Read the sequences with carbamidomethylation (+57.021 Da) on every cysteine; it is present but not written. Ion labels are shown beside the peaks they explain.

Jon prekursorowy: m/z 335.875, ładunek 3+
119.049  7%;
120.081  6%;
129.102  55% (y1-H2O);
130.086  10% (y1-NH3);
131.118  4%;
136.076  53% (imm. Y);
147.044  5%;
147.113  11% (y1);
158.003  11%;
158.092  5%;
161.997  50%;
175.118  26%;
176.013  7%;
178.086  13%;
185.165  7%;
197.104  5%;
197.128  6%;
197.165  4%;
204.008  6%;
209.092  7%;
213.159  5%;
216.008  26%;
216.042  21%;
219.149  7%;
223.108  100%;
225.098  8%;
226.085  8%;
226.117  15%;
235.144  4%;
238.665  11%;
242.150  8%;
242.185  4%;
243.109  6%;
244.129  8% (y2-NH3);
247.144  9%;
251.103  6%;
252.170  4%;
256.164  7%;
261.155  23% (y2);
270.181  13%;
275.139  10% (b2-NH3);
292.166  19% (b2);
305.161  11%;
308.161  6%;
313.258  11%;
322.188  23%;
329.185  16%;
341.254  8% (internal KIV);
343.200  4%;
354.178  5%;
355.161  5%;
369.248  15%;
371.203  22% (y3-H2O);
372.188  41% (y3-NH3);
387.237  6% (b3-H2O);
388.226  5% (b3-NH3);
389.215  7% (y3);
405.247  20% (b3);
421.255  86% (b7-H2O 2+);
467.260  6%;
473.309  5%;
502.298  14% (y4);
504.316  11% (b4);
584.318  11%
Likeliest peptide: YKIVLQNK 99%
Modified residues: none | Monoisotopic mass: 1004.6019 Da | Intensity explained: 43% | Cleavages seen: 6 of 7 | Species: Mus musculus | Order not fixed by the main ion series: Y1-K2

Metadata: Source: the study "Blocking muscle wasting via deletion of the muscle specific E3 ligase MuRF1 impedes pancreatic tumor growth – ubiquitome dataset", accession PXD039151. Sample species: Mus musculus. Sample conditions: material: tibialis anterior muscle (pooled); extract: diGly (K-ε-GG) ubiquitin remnant peptide enrichment. Enzyme used for proteolysis: trypsin. The mass spectrometer used was Orbitrap Fusion Lumos, with HCD as the fragmentation method.